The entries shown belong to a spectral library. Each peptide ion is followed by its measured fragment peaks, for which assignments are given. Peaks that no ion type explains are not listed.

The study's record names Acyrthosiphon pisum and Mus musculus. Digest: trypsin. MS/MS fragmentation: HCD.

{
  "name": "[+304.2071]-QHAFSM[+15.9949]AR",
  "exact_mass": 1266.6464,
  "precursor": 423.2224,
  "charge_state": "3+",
  "peak_mz": [110.071, 112.087, 120.081, 158.092, 175.119, 209.103, 229.130, 246.156, 277.156, 285.670, 305.215, 321.188, 329.193, 401.890, 405.278, 416.226, 433.273, 480.224, 542.337, 563.294, 570.332, 627.292, 634.331, 698.329, 771.389],
  "height": [100, 3, 22, 4, 17, 3, 3, 4, 4, 28, 9, 6, 3, 3, 10, 15, 66, 5, 2, 38, 6, 9, 32, 6, 7],
  "assignment": ["immonium H", "immonium R-NH3", "immonium F", "y1-NH3", "y1", "int HA", "y2-NH3", "y2", "b2-NH3++", "b2++", "tag ion", "b3++", "y3-CH4SO", "precursor-CH4SO+++", "a1", "y4-CH4SO", "b1", "y4", "a2", "y5-CH4SO", "b2", "y5", "precursor++", "y6", "y7-CH4SO"]
}
Conf.: very high

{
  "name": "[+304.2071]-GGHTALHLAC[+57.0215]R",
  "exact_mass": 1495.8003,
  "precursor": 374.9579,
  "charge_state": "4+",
  "peak_mz": [110.071, 112.087, 145.097, 158.092, 173.092, 175.119, 223.155, 232.075, 251.150, 278.662, 305.215, 318.123, 320.180, 322.187, 328.669, 329.185, 335.150, 355.699, 362.236, 364.704, 389.160, 391.263, 406.187, 412.241, 419.258, 421.247, 423.236, 471.253, 519.271, 556.316, 656.330, 710.391, 728.401, 769.414, 823.476, 840.449, 841.487, 941.499],
  "height": [100, 2, 3, 2, 2, 12, 3, 3, 4, 7, 2, 5, 12, 2, 8, 11, 7, 14, 5, 12, 3, 3, 32, 3, 17, 3, 2, 2, 28, 3, 9, 1, 5, 3, 2, 2, 5, 2],
  "assignment": ["immonium H", "immonium R-NH3", "int TA-CO", "y1-NH3", "int TA", "y1", "int LH-CO", "int AC[+57.0215]", "int LH", "b3++", "tag ion", "y2-NH3", "b4-H2O++", "int ALH", "y5++", "b4++", "y2", "b5-H2O++", "b1", "b5++", "y3-NH3", "a2", "y3", "b6-H2O++", "b2", "b6++", "int HTAL", "y8++", "y4", "b3", "y5", "b5-H2O", "b5", "y6", "b6-H2O", "y7", "b6", "y8"]
}
Conf.: very high

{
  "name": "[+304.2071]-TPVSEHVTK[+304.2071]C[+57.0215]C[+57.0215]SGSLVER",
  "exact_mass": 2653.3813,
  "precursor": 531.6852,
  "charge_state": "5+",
  "peak_mz": [110.071, 175.119, 304.162, 305.215, 403.230, 406.263, 516.315, 603.347, 660.368, 747.400, 907.430],
  "height": [100, 68, 30, 25, 69, 16, 31, 31, 44, 29, 14],
  "assignment": ["immonium H", "y1", "y2", "tag ion", "y3", "b1", "y4", "y5", "y6", "y7", "y8"]
}
Conf.: very high